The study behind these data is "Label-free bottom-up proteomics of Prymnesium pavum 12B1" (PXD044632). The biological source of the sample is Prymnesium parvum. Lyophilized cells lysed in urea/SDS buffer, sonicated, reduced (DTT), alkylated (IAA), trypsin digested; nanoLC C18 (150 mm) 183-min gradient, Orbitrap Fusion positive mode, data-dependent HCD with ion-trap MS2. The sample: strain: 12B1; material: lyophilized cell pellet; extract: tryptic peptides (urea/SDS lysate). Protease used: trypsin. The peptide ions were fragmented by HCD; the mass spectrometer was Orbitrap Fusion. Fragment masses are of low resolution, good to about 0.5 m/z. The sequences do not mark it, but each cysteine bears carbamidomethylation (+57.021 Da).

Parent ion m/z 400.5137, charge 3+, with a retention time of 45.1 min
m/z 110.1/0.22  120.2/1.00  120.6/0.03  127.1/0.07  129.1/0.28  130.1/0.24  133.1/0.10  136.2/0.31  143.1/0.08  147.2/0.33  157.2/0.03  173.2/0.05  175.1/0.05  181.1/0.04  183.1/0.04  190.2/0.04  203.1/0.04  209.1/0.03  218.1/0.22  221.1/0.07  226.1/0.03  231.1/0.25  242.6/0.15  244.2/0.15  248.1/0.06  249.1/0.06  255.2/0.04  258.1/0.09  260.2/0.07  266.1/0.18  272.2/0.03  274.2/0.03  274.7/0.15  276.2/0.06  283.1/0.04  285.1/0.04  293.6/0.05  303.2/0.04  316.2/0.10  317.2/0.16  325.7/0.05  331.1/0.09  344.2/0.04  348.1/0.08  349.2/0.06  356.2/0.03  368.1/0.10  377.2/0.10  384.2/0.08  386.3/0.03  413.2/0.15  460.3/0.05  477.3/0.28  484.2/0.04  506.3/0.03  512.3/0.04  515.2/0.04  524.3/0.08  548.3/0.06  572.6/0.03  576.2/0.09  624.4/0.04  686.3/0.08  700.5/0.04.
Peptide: GAHM(ox)YFCGLK
Certainty: confident, 99%
Modified residues: oxidation on M4
Chemical formula: C53H78N14O14S2
Calculated monoisotopic mass: 1198.5263 Da
Precursor error: -5.9 ppm
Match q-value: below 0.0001
Measured neutral mass: 1198.519 Da
Stretches of unproven order: G1-A2
Labelled peaks: 110.1 = immonium H, 120.2 = immonium F, 129.1 = b2, 136.2 = immonium Y, 147.2 = y1, 248.1 = b3-H2O, 260.2 = y2, 266.1 = b3, 317.2 = y3, 413.2 = b4, 460.3 = y4-NH3, 477.3 = y4, 576.2 = b5, 624.4 = y5